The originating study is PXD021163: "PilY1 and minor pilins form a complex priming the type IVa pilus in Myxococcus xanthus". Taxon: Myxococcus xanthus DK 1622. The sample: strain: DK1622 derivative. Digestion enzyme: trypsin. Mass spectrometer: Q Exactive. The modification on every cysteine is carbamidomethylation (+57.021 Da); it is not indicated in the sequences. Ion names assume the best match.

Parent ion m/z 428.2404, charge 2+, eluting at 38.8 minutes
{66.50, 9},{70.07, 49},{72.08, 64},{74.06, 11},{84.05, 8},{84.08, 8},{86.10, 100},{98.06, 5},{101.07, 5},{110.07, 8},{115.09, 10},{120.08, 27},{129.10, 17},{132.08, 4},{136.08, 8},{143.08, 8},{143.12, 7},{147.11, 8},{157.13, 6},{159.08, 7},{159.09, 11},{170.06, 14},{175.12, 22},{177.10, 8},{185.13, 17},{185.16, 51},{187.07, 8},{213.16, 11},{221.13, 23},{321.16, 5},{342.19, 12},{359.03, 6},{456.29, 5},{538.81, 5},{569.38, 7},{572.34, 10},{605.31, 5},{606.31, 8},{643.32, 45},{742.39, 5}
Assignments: y1 175.12, y5 643.32, y6 742.39, b2 213.16, y2-NH3 321.16, a2 185.16, internal-SA 159.08, immonium V 72.08, immonium L/I 86.10, immonium F 120.08, immonium Y 136.08
Proposed sequence: LVSAFYR 90%
Chemical formula: C41H62N10O10
Backbone bonds with an ion: 3 of 6
Protein: HAMP domain protein (MXAN_4562, Q1D3P3)
Residues: 202-208
Taxon: Myxococcus xanthus
Measured neutral mass: 854.466 Da
Order not fixed by the main ion series: S3-Y6